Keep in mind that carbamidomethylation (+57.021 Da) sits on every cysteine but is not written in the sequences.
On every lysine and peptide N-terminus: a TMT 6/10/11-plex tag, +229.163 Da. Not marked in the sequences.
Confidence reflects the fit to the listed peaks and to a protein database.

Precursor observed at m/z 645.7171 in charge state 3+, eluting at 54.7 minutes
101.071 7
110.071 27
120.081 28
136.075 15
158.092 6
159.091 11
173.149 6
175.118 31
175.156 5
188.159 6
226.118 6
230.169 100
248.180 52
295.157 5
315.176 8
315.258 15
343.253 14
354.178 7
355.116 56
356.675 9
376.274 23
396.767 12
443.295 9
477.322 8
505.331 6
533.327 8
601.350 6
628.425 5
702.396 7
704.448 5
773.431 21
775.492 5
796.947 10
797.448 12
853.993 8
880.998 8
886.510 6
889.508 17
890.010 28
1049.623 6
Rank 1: IGNSTAIQELFKR
ID confidence: near certain, 99%
Bond coverage: 7 of 12; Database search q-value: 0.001; Peptide ends: one end was not made by the enzyme
Peak labels: 175.118 -> y1, 396.767 -> y4²⁺, 1049.623 -> y6, 796.947 -> y12²⁺, 343.253 -> b1, 601.350 -> b4, 702.396 -> b5, 773.431 -> b6, 886.510 -> b7, 158.092 -> y1-NH3, 775.492 -> y4-NH3, 315.258 -> a1, 101.071 -> Imm-Q, 120.081 -> Imm-F, 230.169 -> cleaved tag, 797.448 -> y12²⁺ 13C

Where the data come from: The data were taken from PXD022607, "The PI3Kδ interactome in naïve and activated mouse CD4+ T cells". Sampled organism(s): Mus musculus. Recorded for this sample: material: CD4+ T cell blasts; extract: streptavidin affinity purification; mixed: p110δ-AviTag vs control pull-down, unstimulated vs TCR-stimulated. Proteolysis was carried out with trypsin. Spectra were recorded on Q Exactive Plus using HCD fragmentation.